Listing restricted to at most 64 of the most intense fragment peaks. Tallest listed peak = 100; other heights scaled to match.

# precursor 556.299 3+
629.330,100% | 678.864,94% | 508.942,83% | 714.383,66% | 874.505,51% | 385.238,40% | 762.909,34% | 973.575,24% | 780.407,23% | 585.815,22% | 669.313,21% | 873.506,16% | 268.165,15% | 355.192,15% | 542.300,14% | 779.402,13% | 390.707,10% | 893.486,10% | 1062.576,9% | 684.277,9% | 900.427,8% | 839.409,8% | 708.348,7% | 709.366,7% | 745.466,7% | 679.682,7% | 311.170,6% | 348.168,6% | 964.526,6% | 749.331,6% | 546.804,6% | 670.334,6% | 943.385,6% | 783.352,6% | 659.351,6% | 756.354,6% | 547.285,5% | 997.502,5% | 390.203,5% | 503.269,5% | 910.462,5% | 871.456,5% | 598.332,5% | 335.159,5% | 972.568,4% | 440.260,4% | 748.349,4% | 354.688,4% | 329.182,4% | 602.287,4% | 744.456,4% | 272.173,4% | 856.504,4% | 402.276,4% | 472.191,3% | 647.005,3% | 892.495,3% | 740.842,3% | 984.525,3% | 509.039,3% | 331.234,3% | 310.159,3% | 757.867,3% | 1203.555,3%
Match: AAPAVSSGAADERVPLR
Reliability: very likely, 90%
Runners-up: n/a
Mods: none
Molecular formula: C70H119N23O24
Intensity explained: 54%
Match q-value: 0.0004
Peak identities: 268.17 [int. PAV], 311.17 [b4], 385.24 [y6 2+], 508.94 [y15 3+], 542.30 [y10 2+], 585.82 [y11 2+], 629.33 [y12 2+], 678.86 [y13 2+], 714.38 [y14 2+], 762.91 [y15 2+]

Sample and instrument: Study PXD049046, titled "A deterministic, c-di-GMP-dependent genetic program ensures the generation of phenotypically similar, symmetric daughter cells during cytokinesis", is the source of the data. organism=Myxococcus xanthus. Sample details: material: cells; treatment: biotin 100 µM and cephalexin 35 µg/ml; time: 4 h; medium: 1% CTT liquid medium; extract: streptavidin enrichment of biotinylated proteins, on-bead tryptic digest. Proteins were subjected to digestion with trypsin. Measured on Orbitrap Exploris 480 (HCD).